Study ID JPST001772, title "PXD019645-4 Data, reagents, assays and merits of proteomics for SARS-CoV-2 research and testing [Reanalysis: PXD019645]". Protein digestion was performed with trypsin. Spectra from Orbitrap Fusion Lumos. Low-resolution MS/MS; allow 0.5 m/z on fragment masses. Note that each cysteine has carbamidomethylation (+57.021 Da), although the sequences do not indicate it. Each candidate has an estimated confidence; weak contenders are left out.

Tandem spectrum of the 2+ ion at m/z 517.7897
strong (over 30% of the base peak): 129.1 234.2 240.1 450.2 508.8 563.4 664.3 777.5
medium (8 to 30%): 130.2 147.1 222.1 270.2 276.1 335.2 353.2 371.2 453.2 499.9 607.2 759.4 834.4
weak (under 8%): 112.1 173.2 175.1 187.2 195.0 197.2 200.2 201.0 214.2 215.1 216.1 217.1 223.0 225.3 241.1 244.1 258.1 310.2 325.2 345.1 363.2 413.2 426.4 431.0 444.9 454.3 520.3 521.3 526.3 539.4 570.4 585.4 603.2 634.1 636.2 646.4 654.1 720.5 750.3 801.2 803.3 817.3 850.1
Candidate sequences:
* EKLTLSESK [99%]
Modifications: none | Elemental formula: C44H79N11O17 | Calculated mass: 1033.5655 Da | Error: -0.7 ppm | Share of listed intensity explained: 72% | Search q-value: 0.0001 | Stretches of unproven order: none
Assigned peaks: y1 +K (147.1) | y2 +S (234.2) | y3 +E (363.2) | y4 +S (450.2) | y5 +L (563.4) | y6 +T (664.3) | y7 +L (777.5) | y8^2 +K (453.2) | b2 +EK (258.1) | b3 +L (371.2) | b5 +TL (585.4) | y1-18 (129.1) | y2-18 (216.1) | y3-18 (345.1) | y6-18 (646.4) | y7-18 (759.4) | b2-18 (240.1) | b3-18 (353.2) | precursor-18^2 (508.8)